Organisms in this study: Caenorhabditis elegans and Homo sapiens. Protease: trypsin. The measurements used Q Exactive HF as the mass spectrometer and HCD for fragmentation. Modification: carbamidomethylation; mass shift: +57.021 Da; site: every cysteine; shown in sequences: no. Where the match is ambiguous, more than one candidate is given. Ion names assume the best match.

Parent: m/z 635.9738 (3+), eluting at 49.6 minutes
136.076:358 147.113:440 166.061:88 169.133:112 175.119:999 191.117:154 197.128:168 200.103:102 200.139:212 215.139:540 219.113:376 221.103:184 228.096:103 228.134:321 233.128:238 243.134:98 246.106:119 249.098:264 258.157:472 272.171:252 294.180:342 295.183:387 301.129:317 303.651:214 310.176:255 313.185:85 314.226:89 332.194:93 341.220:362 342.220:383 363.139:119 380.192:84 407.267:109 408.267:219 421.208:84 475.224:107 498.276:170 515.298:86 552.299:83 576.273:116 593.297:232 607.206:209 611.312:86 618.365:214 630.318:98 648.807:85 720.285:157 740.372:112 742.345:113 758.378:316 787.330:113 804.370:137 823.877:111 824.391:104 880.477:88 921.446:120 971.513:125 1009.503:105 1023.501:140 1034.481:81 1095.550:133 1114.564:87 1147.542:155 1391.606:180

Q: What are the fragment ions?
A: 136.076 -> immonium Y | 175.119 -> y1 | 215.139 -> a2 | 243.134 -> b2 | 258.157 -> y4++ | 272.171 -> y2 | 380.192 -> y6++ | 498.276 -> y4-NH3 | 515.298 -> y4 | 593.297 -> b5-H2O | 611.312 -> b5 | 740.372 -> b6-H2O | 742.345 -> y6-NH3 | 758.378 -> b6 | 823.877 -> y13-NH3++ | 1147.542 -> b9 | 1391.606 -> b11

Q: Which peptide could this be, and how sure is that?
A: ELPRDFPYEEDSRPR
Match confidence: 0.99
Also possible: none